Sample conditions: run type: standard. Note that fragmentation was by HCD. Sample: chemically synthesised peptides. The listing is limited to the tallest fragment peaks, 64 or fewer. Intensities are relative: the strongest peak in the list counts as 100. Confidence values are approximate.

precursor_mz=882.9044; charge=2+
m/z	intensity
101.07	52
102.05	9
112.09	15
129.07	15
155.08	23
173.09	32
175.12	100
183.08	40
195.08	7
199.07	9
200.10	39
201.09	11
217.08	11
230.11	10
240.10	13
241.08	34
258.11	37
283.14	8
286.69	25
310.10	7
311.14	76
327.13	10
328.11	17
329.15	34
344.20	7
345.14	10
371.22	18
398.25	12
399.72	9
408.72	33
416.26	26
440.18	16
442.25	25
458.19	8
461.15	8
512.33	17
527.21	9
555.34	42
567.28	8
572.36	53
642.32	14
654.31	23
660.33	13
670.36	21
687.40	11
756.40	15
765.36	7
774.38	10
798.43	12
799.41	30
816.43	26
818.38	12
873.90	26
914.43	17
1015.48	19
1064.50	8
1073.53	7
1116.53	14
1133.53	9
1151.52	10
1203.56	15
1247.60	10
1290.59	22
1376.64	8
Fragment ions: 175.12 y1 +R | 572.36 y5 | 687.40 y6 +D | 816.43 y7 +E | 567.28 y10(2+) +TTD | 654.31 y12(2+) +SS | 818.38 y15(2+) +AQE | 201.09 b2 +EA | 329.15 b3 +Q | 458.19 b4 +E | 371.22 y3-NH3 | 442.25 y4-NH3 | 555.34 y5-NH3 | 670.36 y6-NH3 | 799.41 y7-NH3 | 914.43 y8-NH3 | 1015.48 y9-NH3 | 1116.53 y10-NH3 | 1203.56 y11-NH3 | 1290.59 y12-NH3 | 183.08 b2-H2O | 311.14 b3-H2O | 440.18 b4-H2O | 527.21 b5-H2O | 102.05 a1 | 173.09 a2 | 873.90 prec-H2O(2+) | 129.07 int(AG) | 199.07 int(ES-H2O) | 200.10 int(AQ) | 217.08 int(ES) | 230.11 int(QE-CO) | 240.10 int(QE-H2O) | 258.11 int(QE) | 327.13 int(QES-H2O) | 345.14 int(QES) | 398.25 int(LAGR) | 461.15 int(TDED) | 101.07 imm. Q | 112.09 imm. R-NH3
Sequences that fit:
  EAQESSTTDEDLAGRR, probability 0.99
Mods: none
Formula: C68H113N23O32
Backbone bonds with an ion: 9 of 15
Neutral mass: 1763.794 Da
Stretches of unproven order: T7-D9, L12-R15